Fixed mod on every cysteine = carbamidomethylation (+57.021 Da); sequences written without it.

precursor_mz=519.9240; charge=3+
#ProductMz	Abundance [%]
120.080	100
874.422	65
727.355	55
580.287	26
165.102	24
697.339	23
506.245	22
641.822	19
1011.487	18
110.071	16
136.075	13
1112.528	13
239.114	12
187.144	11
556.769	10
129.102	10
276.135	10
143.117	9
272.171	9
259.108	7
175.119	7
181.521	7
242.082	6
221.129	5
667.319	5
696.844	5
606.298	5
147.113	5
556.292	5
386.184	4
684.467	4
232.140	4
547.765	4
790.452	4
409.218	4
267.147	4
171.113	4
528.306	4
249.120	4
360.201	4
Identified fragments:
| m/z | ion |
|---|---|
| 175.119 | y1 +R |
| 232.140 | y2 +G |
| 360.201 | y3 +Q |
| 580.287 | y5 +GY |
| 727.355 | y6 +F |
| 874.422 | y7 +F |
| 1011.487 | y8 +H |
| 506.245 | y8++ |
| 1112.528 | y9 +T |
| 556.769 | y9++ |
| 606.298 | y10++ +V |
| 641.822 | y11++ +A |
| 276.135 | b2 +FQ |
| 547.765 | y9-H2O++ |
| 696.844 | y12-H2O++ |
| 697.339 | y12-NH3++ |
| 259.108 | b2-NH3 |
| 667.319 | b6-NH3 |
| 143.117 | internal-AV-CO |
| 171.113 | internal-AV |
| 239.114 | internal-TH |
| 386.184 | internal-THF |
| 409.218 | internal-AVTH |
| 110.071 | immonium H |
| 120.080 | immonium F |
| 136.075 | immonium Y |
Best match: FQAVTHFFGYQGR (confident)
Calculated mass: 1556.7524 Da
Precursor error: -1.5 ppm
Intensity explained: 82%
From protein: Probable ATP-dependent 6-phosphofructokinase (TGME49_240890, A0A125YZ29)
Taxon: Toxoplasma gondii
Measured neutral mass: 1556.750 Da
Stretches of unproven order: F1-Q2, G9-Y10

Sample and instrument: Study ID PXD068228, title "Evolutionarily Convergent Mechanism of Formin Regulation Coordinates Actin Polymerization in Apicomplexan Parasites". The sample derives from Toxoplasma gondii ME49. Conditions of this sample: strain: ME49; extract: in-gel tryptic digest. Proteins were proteolysed with trypsin. Instrument: Orbitrap Eclipse.